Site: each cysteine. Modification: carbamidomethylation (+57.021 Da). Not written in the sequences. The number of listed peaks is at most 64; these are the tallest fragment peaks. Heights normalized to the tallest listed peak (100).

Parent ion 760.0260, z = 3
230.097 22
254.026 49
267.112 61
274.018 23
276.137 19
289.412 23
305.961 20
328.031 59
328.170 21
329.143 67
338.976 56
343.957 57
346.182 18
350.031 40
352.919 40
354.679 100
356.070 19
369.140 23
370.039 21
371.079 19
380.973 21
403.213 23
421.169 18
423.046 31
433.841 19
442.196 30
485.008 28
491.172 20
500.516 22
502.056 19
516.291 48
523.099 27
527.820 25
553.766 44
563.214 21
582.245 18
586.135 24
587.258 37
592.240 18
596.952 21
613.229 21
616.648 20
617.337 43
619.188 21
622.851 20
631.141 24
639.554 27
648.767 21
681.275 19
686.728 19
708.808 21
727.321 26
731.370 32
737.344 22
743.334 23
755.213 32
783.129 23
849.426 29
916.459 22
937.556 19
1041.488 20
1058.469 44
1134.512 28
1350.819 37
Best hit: ATPHNNTINGNNNNANTINNR
Estimated confidence: probable
PTMs: none
Chemical formula: C89H144N36O35
Calculated monoisotopic mass: 2277.0595 Da
Precursor error: -1.5 ppm
Share of listed intensity explained: 12%
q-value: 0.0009
Source protein: DBF2 kinase activator protein MOB1 (MOB1, P40484)
Position in protein: 40-60
Organism: Saccharomyces cerevisiae
Observed mass: 2277.056 Da
Peak annotations:
230.097 22 none
254.026 49 none
267.112 61 none
274.018 23 none
276.137 19 none
289.412 23 none
305.961 20 none
328.031 59 none
328.170 21 none
329.143 67 none
338.976 56 none
343.957 57 none
346.182 18 none
350.031 40 none
352.919 40 none
354.679 100 none
356.070 19 none
369.140 23 none
370.039 21 none
371.079 19 none
380.973 21 none
403.213 23 y(3)
421.169 18 none
423.046 31 none
433.841 19 none
442.196 30 none
485.008 28 none
491.172 20 none
500.516 22 none
502.056 19 none
516.291 48 y(4)
523.099 27 none
527.820 25 none
553.766 44 none
563.214 21 none
582.245 18 none
586.135 24 none
587.258 37 none
592.240 18 none
596.952 21 none
613.229 21 none
616.648 20 none
617.337 43 y(5)
619.188 21 none
622.851 20 none
631.141 24 none
639.554 27 none
648.767 21 none
681.275 19 none
686.728 19 none
708.808 21 none
727.321 26 none
731.370 32 y(6)
737.344 22 none
743.334 23 none
755.213 32 none
783.129 23 none
849.426 29 b(8)
916.459 22 y(8)
937.556 19 none
1041.488 20 none
1058.469 44 none
1134.512 28 b(11)
1350.819 37 none

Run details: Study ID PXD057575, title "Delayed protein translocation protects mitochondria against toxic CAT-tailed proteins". The sample derives from Saccharomyces cerevisiae. The study screens yeast for factors in mitochondrial ribosome-associated quality control and asks how Pth2, an outer mitochondrial membrane peptidyl-tRNA hydrolase, affects aggregation of CAT-tailed mitochondrial proteins. The protease used was trypsin. Instrument for these spectra: impact II. Multiply charged fragments may be listed at their singly charged m/z, since the data were charge-deconvoluted.